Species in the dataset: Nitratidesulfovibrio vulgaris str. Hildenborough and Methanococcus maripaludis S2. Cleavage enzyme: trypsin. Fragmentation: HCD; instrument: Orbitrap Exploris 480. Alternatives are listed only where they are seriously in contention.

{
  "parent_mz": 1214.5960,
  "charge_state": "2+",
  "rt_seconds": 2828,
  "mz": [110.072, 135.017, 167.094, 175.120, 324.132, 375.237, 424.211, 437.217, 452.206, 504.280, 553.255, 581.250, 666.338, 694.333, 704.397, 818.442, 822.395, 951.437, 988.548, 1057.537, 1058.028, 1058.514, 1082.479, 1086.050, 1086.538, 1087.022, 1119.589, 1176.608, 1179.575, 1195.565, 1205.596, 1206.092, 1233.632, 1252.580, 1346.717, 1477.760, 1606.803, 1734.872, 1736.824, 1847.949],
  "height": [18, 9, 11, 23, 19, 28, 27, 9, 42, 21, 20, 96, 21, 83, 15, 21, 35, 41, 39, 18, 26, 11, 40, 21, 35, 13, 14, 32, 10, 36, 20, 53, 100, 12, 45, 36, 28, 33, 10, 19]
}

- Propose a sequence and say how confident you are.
  AWGHEIQEMLGGMGLNSIESLR (almost certain)

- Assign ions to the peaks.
  1233.63: y12; 581.25: b5; 694.33: b6; 1206.09: p-NH3²⁺; 1346.72: y13; 452.21: b4; 951.44: b8; 1082.48: b9; 988.55: y9; 1195.57: b10; 1477.76: y14; 822.40: b7; 1734.87: y16; 1176.61: y11; 1606.80: y15; 375.24: y3; 424.21: a4; 175.12: y1; 666.34: a6; 504.28: y4; 818.44: y7; 553.26: a5; 1205.60: p-H2O²⁺; 324.13: internal GHE; 1847.95: y17; 110.07: H immonium; 1057.54: y19²⁺; 704.40: y6; 1119.59: y10; 1252.58: b11; 437.22: internal GHEI